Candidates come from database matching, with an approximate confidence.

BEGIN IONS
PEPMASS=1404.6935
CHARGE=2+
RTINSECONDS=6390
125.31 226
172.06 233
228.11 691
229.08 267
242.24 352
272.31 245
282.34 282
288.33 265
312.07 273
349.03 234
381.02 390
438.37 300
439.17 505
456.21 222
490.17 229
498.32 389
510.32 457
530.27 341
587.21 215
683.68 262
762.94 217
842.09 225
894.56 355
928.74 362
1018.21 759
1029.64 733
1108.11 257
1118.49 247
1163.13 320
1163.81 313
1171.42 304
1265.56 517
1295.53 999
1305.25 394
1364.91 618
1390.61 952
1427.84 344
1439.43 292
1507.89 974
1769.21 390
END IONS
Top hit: GGIVEVQGTAEMEPFTDEQFLELLR (confidence 0.90)
Mods: none | Formula: C124H194N30O42S | Calculated mass: 2807.3688 Da | Error: +1.3 ppm | Explained intensity: 21% | Bond coverage: 6 of 24 | Protein: Ribonuclease PH (rph, A9VZR7) | Location: 195-219 | Observed mass: 2807.372 Da
What each peak is:
- y2, 288.33
- y4, 530.27
- y12, 1507.89
- b3, 228.11
- b5, 456.21
- b7, 683.68
- y19-H2O^2, 1118.49
- b10-H2O, 894.56

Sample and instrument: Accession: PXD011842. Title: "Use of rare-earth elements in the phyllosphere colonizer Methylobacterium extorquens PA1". The sample material stems from Methylorubrum extorquens PA1. Sample conditions: strain: PA1; material: bacterial cells. Peptides were produced with trypsin as the protease. Mass spectrometer: Orbitrap Fusion. Fragmentation method: HCD. Fragment masses are of low resolution, good to about 0.5 m/z.